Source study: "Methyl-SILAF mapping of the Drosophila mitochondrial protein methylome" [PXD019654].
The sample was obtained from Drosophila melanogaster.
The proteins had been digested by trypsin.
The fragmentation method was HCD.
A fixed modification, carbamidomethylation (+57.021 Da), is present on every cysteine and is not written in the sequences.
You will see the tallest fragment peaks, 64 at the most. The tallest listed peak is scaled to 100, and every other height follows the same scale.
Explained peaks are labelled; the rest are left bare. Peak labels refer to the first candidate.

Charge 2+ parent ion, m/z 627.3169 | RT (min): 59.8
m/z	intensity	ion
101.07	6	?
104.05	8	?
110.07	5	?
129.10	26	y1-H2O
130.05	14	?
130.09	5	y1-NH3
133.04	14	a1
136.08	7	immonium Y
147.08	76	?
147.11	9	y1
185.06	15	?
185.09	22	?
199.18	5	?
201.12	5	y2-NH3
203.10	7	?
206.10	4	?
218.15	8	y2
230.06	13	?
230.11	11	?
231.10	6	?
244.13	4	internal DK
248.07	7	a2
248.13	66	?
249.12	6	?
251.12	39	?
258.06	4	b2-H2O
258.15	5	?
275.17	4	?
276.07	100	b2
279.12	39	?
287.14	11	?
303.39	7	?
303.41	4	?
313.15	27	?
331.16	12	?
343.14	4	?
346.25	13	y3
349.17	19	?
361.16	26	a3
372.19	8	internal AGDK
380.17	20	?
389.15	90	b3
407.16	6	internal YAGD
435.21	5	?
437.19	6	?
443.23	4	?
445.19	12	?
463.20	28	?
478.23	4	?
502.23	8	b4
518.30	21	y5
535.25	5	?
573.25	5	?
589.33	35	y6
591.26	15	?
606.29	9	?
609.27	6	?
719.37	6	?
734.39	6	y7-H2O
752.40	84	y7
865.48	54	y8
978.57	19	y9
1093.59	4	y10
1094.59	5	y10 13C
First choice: CDIIYAGDKAK
ID confidence: 99%
PTMs: only the fixed ones
Chemical formula: C54H88N14O18S
Monoisotopic mass: 1252.6122 Da
Cleavages seen: 9 of 10
Source protein: Probable enoyl-CoA hydratase, mitochondrial (Echs1, Q7JR58)
Residues: 154-164
Organism: Drosophila melanogaster
Precursor neutral mass: 1252.619 Da
Peptide ends: one end was not made by the enzyme